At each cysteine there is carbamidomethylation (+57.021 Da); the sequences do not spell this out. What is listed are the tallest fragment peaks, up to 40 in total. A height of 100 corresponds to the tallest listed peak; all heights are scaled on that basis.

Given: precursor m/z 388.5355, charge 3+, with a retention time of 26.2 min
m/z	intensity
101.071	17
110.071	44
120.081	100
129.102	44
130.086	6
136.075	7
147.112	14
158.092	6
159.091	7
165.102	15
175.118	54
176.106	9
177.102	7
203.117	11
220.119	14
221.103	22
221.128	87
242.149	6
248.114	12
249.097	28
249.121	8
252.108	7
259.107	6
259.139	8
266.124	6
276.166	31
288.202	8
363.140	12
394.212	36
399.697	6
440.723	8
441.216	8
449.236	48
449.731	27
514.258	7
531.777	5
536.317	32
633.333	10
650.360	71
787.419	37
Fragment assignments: 101.071 [imm. Q]; 110.071 [imm. H]; 120.081 [imm. F]; 158.092 [y1-NH3]; 175.118 [y1]; 221.128 [a2]; 249.121 [b2]; 252.108 [int. HN]; 259.139 [y2-NH3]; 266.124 [int. QH]; 276.166 [y2]; 394.212 [y6²⁺]; 449.236 [y7-H2O²⁺]; 449.731 [y7-NH3²⁺]; 531.777 [y8²⁺]; 536.317 [y4]; 633.333 [y5-NH3]; 650.360 [y5]; 787.419 [y6]
Putative peptide: TFQHNFLTR
Estimated confidence: very high, 99%
Modified residues: none; Formula: C53H78N16O14; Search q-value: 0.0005; Precursor neutral mass: 1162.585 Da; Cleavage: one end was not made by the enzyme; Order not shown by the fragments: F6-L7

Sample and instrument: The proteins were cleaved with trypsin. Instrument = Q Exactive HF-X.